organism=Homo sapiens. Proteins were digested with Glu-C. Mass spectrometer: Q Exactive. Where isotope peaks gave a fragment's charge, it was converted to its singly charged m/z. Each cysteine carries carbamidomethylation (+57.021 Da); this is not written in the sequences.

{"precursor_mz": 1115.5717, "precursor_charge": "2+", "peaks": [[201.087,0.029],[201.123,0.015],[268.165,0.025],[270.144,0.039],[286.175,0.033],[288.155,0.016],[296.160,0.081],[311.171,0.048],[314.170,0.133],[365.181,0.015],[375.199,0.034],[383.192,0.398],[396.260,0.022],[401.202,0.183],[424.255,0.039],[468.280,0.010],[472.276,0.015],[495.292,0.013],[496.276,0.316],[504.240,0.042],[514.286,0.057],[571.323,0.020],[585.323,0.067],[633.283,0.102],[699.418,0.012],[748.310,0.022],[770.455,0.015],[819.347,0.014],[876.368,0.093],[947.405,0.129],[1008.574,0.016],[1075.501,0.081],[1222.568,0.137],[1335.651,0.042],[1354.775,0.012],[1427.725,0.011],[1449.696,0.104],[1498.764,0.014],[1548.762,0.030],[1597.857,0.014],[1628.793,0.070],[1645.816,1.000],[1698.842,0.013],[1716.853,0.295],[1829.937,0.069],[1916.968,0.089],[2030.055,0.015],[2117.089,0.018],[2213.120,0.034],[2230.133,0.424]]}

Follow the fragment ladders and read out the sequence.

The precursor is at m/z 1115.5717, its charge is 2+, and its neutral mass is 2229.129 Da.

We read the y series from the C-terminus, starting from water plus a proton (19.018):
y(n) 375.199: +356.181 = a stretch that the mass alone does not identify
y(n) 504.240: +129.041 = E
y(n) 633.283: +129.043 = E
y(n) 748.310: +115.027 = D
y(n) 819.347: +71.037 = A
y(n) 876.368: +57.021 = G
y(n) 947.405: +71.037 = A
y(n) 1075.501: +128.096 = K
y(n) 1222.568: +147.067 = F
y(n) 1335.651: +113.083 = L/I
y(n) 1449.696: +114.045 = N
y(n) 1548.762: +99.066 = V
y(n) 1645.816: +97.054 = P
y(n) 1716.853: +71.037 = A
y(n) 1829.937: +113.084 = L/I
y(n) 1916.968: +87.031 = S
y(n) 2030.055: +113.087 = L/I
y(n) 2117.089: +87.034 = S
From the final y ion to the whole peptide (MH+): 113.05 = A with the terminal +42.01

The b ions, taken from the N-terminus, build up from a proton (1.007):
b2 201.087: +200.080 = maybe A + E; order not shown
b3 314.170: +113.083 = L/I
b4 401.202: +87.032 = S
b5 514.286: +113.084 = L/I
b6 585.323: +71.037 = A
b(n) 1008.574: +423.251 = a stretch that the mass alone does not identify
b(n) 1354.775: +346.201 = a stretch that the mass alone does not identify
b(n) 1597.857: +243.082 = maybe D + Q, or E + N, or G + W; order not shown

Partial sequence: (+42.01)-ASLSLAPVNLFKAGADEE[356.181]. L is written for L/I.

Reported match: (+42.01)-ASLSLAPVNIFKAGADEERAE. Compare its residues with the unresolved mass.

- RAE: calculated 356.181, observed 356.181
The whole peptide comes to 2229.128 Da, against 2229.129 measured.

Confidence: confident, 99%
Peak labels:
* 1645.816 = y15
* 2230.133 = precursor
* 383.192 = b4-H2O
* 496.276 = b5-H2O
* 1716.853 = y16
* 401.202 = b4
* 1222.568 = y11
* 314.170 = b3
* 947.405 = y9
* 1449.696 = y13
* 633.283 = y5
* 876.368 = y8
* 1916.968 = y18
* 1075.501 = y10
* 296.160 = b3-H2O
* 1628.793 = y15-NH3
* 1829.937 = y17
* 585.323 = b6
* 514.286 = b5
* 311.171 = int(PVN)
* 1335.651 = y12
* 504.240 = y4
* 424.255 = int(PVNI)
* 270.144 = int(SLS-H2O)
* 375.199 = y3
* 286.175 = a3
* 1548.762 = y14
* 201.087 = b2
* 268.165 = int(APV)
* 748.310 = y6
* 571.323 = int(PVNIF)
* 2117.089 = y20
* 288.155 = int(SLS)
* 1008.574 = b10
* 2030.055 = y19
* 201.123 = int(SL)
* 1597.857 = b16
* 819.347 = y7
* 1698.842 = y16-H2O
* 699.418 = int(PVNIFK)
* 1354.775 = b13